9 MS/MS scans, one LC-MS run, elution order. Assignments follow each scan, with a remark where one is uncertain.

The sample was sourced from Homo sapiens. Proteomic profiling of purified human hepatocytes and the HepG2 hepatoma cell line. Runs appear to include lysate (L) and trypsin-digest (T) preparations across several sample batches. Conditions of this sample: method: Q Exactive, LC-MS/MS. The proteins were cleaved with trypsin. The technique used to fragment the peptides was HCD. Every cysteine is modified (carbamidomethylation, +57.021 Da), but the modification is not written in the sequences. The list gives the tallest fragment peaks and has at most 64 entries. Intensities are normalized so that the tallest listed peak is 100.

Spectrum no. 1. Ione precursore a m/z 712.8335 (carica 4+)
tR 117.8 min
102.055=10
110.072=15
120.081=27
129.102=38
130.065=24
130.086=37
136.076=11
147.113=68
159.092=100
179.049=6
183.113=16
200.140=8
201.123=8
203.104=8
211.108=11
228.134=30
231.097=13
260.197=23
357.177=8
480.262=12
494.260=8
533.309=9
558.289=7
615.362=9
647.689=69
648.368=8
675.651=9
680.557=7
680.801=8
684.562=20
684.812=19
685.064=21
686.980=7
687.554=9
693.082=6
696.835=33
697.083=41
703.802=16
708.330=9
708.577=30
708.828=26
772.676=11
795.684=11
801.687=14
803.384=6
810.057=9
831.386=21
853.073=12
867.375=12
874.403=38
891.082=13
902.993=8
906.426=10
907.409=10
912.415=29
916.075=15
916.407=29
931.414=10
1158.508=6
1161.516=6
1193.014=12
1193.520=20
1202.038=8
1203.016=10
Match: LNESHRLHQFFRDM(+15.99)DDEESWIK
ID confidence: fairly confident
Monoisotopic mass: 2847.3035 Da
Mass error: +0.5 ppm
Precursor neutral mass: 2847.305 Da
Assigned peaks: 147.113 is y1 | 260.197 is y2 | 533.309 is y4 | 906.426 is y7 | 867.375 is y13++ | 931.414 is y14++ | 831.386 is y19+++ | 874.403 is y20+++ | 912.415 is y21+++ | 684.562 is y21++++ | 228.134 is b2 | 357.177 is b3 | 494.260 is b8++ | 558.289 is b9++ | 1158.508 is b18++ | 772.676 is b18+++ | 1202.038 is b19++ | 801.687 is b19+++ | 129.102 is y1-H2O | 130.086 is y1-NH3 | 211.108 is b2-NH3 | 1193.014 is b19-H2O++ | 1193.520 is b19-NH3++ | 200.140 is a2 | 696.835 is precursor-CH4SO++++ | 708.330 is precursor-H2O++++ | 708.577 is precursor-NH3++++ | 102.055 is E immonium | 110.072 is H immonium | 120.081 is F immonium | 159.092 is W immonium | 684.812 is y21++++ 13C | 685.064 is y21++++ 13C2 | 697.083 is precursor-CH4SO++++ 13C | 708.828 is precursor-NH3++++ 13C

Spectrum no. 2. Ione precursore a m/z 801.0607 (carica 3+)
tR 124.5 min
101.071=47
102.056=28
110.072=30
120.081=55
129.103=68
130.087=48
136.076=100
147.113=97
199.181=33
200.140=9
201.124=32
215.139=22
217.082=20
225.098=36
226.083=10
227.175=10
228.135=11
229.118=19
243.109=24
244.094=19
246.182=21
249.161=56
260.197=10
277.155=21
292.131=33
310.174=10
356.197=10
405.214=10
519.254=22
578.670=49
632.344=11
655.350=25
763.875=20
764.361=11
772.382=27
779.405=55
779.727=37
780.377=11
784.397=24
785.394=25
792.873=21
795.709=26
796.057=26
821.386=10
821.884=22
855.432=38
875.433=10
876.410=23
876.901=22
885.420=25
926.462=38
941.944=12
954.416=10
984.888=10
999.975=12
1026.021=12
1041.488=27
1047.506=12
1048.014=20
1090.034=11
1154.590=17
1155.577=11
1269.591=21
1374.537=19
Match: IYQNIQDGSLDLN(+0.98)AAESGVQHK
ID confidence: confident
Monoisotopic mass: 2400.1557 Da
Mass error: +1.9 ppm
Precursor neutral mass: 2400.160 Da
Assigned peaks: 147.113 is y1 | 655.350 is y6 | 784.397 is y7 | 855.432 is y8 | 926.462 is y9 | 1041.488 is y10 | 1154.590 is y11 | 1269.591 is y12 | 763.875 is y15++ | 821.386 is y16++ | 885.420 is y17++ | 941.944 is y18++ | 277.155 is b2 | 405.214 is b3 | 519.254 is b4 | 632.344 is b5 | 875.433 is b7 | 129.103 is y1-H2O | 130.087 is y1-NH3 | 876.410 is y17-H2O++ | 876.901 is y17-NH3++ | 249.161 is a2 | 200.140 is int NI-CO | 201.124 is int SL | 217.082 is int ES | 228.135 is int NI | 229.118 is int LD | 243.109 is int QN | 244.094 is int QD | 292.131 is int YQ | 101.071 is Q immonium | 102.056 is E immonium | 110.072 is H immonium | 136.076 is Y immonium

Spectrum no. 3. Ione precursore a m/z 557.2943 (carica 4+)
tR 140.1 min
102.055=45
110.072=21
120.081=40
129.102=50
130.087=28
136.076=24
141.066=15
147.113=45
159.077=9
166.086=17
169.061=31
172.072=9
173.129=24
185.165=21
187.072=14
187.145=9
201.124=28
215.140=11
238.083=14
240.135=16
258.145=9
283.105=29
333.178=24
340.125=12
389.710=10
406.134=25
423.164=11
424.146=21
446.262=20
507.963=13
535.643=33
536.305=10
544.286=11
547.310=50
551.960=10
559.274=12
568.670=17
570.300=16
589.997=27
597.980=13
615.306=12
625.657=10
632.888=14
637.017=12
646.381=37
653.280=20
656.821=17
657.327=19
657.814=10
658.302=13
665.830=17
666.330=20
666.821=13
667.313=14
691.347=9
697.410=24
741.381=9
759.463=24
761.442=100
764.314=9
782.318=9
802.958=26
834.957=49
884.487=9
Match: EGNGTVM(+15.99)GAEIRHVLVTLGEK
ID confidence: confident
Monoisotopic mass: 2225.1474 Da
Mass error: +0.3 ppm
Precursor neutral mass: 2225.148 Da
Assigned peaks: 147.113 is y1 | 333.178 is y3 | 446.262 is y4 | 547.310 is y5 | 646.381 is y6 | 759.463 is y7 | 632.888 is y11++ | 697.410 is y12++ | 761.442 is y14++ | 507.963 is y14+++ | 834.957 is y15++ | 884.487 is y16++ | 589.997 is y16+++ | 187.072 is b2 | 129.102 is y1-H2O | 130.087 is y1-NH3 | 258.145 is y2-H2O | 802.958 is y15-CH4SO++ | 169.061 is b2-H2O | 283.105 is b3-H2O | 340.125 is b4-H2O | 102.055 is a1 | 159.077 is a2 | 172.072 is int GN | 173.129 is int TV-CO | 187.145 is int TL-CO | 201.124 is int TV | 215.140 is int TL | 110.072 is H immonium

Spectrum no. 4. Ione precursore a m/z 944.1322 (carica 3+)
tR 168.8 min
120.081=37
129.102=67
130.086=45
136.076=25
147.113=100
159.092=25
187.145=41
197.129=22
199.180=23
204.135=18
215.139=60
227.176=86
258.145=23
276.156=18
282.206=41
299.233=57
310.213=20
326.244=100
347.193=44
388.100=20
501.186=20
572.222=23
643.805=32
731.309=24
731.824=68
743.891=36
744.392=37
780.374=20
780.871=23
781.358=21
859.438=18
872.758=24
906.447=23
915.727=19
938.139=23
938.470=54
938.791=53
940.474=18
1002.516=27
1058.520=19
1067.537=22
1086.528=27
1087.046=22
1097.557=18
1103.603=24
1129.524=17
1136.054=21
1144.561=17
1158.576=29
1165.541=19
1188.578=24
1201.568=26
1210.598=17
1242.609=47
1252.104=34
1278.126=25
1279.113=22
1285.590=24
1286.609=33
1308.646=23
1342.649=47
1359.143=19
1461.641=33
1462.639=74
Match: ITITNDQN(+0.98)RLTPEEIERMVNDAEK
ID confidence: doubtful
Competing matches: ITITNDQ(+0.98)NRLTPEEIERMVNDAEK [doubtful]; ITITNDQNRLTPEEIERMVN(+0.98)DAEK [doubtful]; ITITN(+0.98)DQNRLTPEEIERMVNDAEK [doubtful]
Positional isomers that this scan does not fully resolve.
Precursor neutral mass: 2829.375 Da
Assigned peaks for the first candidate: 147.113 is y1 | 276.156 is y2 | 347.193 is y3 | 780.374 is y13++ | 1201.568 is y20++ | 1252.104 is y21++ | 1308.646 is y22++ | 872.758 is y22+++ | 906.447 is y23+++ | 215.139 is b2 | 1242.609 is b21++ | 1278.126 is b22++ | 1342.649 is b23++ | 129.102 is y1-H2O | 130.086 is y1-NH3 | 258.145 is y2-H2O | 197.129 is b2-H2O | 310.213 is b3-H2O | 187.145 is a2 | 938.139 is precursor-H2O+++ | 938.470 is precursor-NH3+++ | 780.871 is y13++ 13C

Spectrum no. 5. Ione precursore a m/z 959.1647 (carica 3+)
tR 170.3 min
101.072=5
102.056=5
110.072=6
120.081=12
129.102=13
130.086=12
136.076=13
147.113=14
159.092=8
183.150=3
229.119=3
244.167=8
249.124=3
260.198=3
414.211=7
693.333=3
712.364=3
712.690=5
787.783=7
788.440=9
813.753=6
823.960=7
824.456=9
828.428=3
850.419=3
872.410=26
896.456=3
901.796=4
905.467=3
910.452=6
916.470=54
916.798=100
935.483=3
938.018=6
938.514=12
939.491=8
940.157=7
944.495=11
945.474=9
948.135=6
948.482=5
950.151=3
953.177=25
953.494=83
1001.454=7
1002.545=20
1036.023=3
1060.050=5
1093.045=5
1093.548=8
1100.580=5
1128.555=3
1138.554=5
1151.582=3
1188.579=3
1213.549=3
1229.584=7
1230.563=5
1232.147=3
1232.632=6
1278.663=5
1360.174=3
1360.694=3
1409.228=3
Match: RAGELTEDEVERVITIMQNPRQYK
ID confidence: fairly confident
Monoisotopic mass: 2874.4658 Da
Mass error: +2.3 ppm
Precursor neutral mass: 2874.472 Da
Assigned peaks: 147.113 is y1 | 1278.663 is y10 | 823.960 is y13++ | 938.018 is y15++ | 1002.545 is y16++ | 1060.050 is y17++ | 1360.174 is y23++ | 414.211 is b4 | 872.410 is b8 | 1001.454 is b9 | 1229.584 is b11 | 693.333 is b12++ | 1036.023 is b18++ | 1093.045 is b19++ | 129.102 is y1-H2O | 130.086 is y1-NH3 | 916.470 is y7-NH3 | 953.494 is precursor-NH3+++ | 229.119 is int EV | 101.072 is Q immonium | 102.056 is E immonium | 136.076 is Y immonium | 824.456 is y13++ 13C | 938.514 is y15++ 13C | 1093.548 is b19++ 13C

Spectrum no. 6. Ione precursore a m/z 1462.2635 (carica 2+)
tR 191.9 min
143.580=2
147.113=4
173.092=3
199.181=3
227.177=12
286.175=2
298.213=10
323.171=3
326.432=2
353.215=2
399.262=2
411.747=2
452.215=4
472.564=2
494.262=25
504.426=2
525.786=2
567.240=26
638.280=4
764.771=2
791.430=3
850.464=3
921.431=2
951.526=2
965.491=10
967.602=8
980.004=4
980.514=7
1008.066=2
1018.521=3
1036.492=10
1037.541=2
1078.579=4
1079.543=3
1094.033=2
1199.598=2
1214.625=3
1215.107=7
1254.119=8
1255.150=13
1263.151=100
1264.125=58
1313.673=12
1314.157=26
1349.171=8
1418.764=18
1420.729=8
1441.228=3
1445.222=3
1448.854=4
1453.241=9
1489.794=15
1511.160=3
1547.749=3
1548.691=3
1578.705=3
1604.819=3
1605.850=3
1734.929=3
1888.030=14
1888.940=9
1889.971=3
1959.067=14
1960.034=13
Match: ILATPPQEDAPSVDIANIRMPSLPSYK
ID confidence: confident
Monoisotopic mass: 2922.5161 Da
Mass error: -1.2 ppm
Precursor neutral mass: 2922.512 Da
Assigned peaks: 147.113 is y1 | 494.262 is y4 | 791.430 is y7 | 1078.579 is y9 | 1489.794 is y13 | 1604.819 is y14 | 1888.030 is y17 | 1959.067 is y18 | 980.004 is y18++ | 1037.541 is y19++ | 1214.625 is y22++ | 1263.151 is y23++ | 1313.673 is y24++ | 1349.171 is y25++ | 227.177 is b2 | 298.213 is b3 | 399.262 is b4 | 850.464 is b8 | 965.491 is b9 | 1254.119 is y23-H2O++ | 1018.521 is b10-H2O | 1255.150 is b24-H2O++ | 199.181 is a2 | 1453.241 is precursor-H2O++ | 173.092 is int AT | 286.175 is int LAT | 323.171 is int PPQ | 452.215 is int PPQE | 567.240 is int PPQED | 638.280 is int PPQEDA | 980.514 is y18++ 13C

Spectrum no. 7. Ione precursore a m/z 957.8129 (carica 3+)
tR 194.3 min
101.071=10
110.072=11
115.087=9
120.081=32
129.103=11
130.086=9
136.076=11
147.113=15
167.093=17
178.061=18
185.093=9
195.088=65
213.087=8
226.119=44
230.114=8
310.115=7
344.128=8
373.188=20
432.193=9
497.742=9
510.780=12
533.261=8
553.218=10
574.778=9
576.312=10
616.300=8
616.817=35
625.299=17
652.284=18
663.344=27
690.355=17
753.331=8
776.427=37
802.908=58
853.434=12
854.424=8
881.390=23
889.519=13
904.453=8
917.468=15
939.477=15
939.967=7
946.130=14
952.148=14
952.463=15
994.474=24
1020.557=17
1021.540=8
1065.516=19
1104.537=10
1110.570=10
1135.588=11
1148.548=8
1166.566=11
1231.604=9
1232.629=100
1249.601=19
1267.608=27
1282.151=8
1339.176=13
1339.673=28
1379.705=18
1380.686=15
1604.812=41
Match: GHN(+0.98)GWVTQIATTPQFPDMILSASRDK
ID confidence: confident
Monoisotopic mass: 2870.4021 Da
Mass error: +5.1 ppm
Precursor neutral mass: 2870.417 Da
Assigned peaks: 147.113 is y1 | 576.312 is y5 | 663.344 is y6 | 776.427 is y7 | 889.519 is y8 | 1020.557 is y9 | 510.780 is y9++ | 1135.588 is y10 | 1232.629 is y11 | 616.817 is y11++ | 1379.705 is y12 | 690.355 is y12++ | 1604.812 is y14 | 802.908 is y14++ | 853.434 is y15++ | 939.477 is y17++ | 1110.570 is y20++ | 1339.176 is y24++ | 195.088 is b2 | 310.115 is b3 | 553.218 is b5 | 652.284 is b6 | 753.331 is b7 | 881.390 is b8 | 994.474 is b9 | 497.742 is b9++ | 1065.516 is b10 | 533.261 is b10++ | 1166.566 is b11 | 1267.608 is b12 | 1148.548 is b21++ | 129.103 is y1-H2O | 130.086 is y1-NH3 | 432.193 is b8-H2O++ | 574.778 is b11-H2O++ | 1249.601 is b12-H2O | 625.299 is b12-H2O++ | 167.093 is a2 | 952.148 is precursor-NH3+++ | 185.093 is int PD-CO | 213.087 is int PD | 226.119 is int PQ | 230.114 is int TQ | 344.128 is int PDM | 373.188 is int PQF | 101.071 is Q immonium | 110.072 is H immonium | 120.081 is F immonium | 1339.673 is y24++ 13C

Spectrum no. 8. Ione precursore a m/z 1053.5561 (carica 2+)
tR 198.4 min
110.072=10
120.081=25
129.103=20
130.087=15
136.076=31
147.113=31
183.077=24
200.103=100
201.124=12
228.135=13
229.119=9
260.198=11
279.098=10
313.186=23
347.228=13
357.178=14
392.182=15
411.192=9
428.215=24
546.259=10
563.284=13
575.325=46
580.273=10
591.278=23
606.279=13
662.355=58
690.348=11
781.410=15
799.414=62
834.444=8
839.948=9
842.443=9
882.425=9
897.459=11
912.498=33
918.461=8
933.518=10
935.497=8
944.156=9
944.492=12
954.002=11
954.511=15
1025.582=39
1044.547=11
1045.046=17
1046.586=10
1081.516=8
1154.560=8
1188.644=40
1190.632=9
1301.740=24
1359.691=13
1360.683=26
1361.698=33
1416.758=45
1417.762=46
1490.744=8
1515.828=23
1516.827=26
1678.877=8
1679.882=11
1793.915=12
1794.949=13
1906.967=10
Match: AQLDYVDLYLIHSPMSLK
ID confidence: confident
Monoisotopic mass: 2105.0867 Da
Mass error: +5.2 ppm
Precursor neutral mass: 2105.098 Da
Assigned peaks: 147.113 is y1 | 260.198 is y2 | 347.228 is y3 | 575.325 is y5 | 662.355 is y6 | 799.414 is y7 | 912.498 is y8 | 1025.582 is y9 | 1188.644 is y10 | 1301.740 is y11 | 1416.758 is y12 | 1515.828 is y13 | 1678.877 is y14 | 839.948 is y14++ | 1793.915 is y15 | 897.459 is y15++ | 954.002 is y16++ | 200.103 is b2 | 313.186 is b3 | 428.215 is b4 | 591.278 is b5 | 690.348 is b6 | 918.461 is b8 | 1081.516 is b9 | 129.103 is y1-H2O | 130.087 is y1-NH3 | 781.410 is y7-H2O | 183.077 is b2-NH3 | 411.192 is b4-NH3 | 563.284 is a5 | 1044.547 is precursor-H2O++ | 1045.046 is precursor-NH3++ | 201.124 is int SL | 229.119 is int LD | 279.098 is int DY | 357.178 is int QLD | 392.182 is int LDY | 110.072 is H immonium | 136.076 is Y immonium | 954.511 is y16++ 13C | 1417.762 is y12 13C | 1516.827 is y13 13C | 1679.882 is y14 13C

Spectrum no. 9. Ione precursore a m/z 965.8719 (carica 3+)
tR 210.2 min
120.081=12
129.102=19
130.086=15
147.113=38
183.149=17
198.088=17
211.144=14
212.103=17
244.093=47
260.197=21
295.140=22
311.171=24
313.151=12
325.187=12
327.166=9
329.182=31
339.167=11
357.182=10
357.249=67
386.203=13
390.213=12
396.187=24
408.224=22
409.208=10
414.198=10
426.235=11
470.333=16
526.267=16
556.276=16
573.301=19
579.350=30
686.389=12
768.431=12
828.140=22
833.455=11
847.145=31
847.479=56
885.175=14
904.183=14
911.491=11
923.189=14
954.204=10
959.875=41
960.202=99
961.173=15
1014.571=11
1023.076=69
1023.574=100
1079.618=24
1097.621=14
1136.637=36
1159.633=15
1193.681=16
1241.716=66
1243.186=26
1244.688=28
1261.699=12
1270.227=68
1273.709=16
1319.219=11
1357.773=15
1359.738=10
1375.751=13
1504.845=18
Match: EGGLGPLNIPLLADVTRRLSEDYGVLK
ID confidence: fairly confident
Monoisotopic mass: 2894.5866 Da
Mass error: +2.5 ppm
Precursor neutral mass: 2894.594 Da
Assigned peaks: 147.113 is y1 | 260.197 is y2 | 579.350 is y5 | 768.431 is y13++ | 1023.076 is y18++ | 1079.618 is y19++ | 1136.637 is y20++ | 1241.716 is y22++ | 1270.227 is y23++ | 244.093 is b3 | 414.198 is b5 | 129.102 is y1-H2O | 130.086 is y1-NH3 | 1261.699 is y23-NH3++ | 339.167 is b4-H2O | 396.187 is b5-H2O | 833.455 is b9-H2O | 386.203 is a5 | 959.875 is precursor-H2O+++ | 960.202 is precursor-NH3+++ | 183.149 is int PL-CO | 211.144 is int PL | 325.187 is int PLN | 1023.574 is y18++ 13C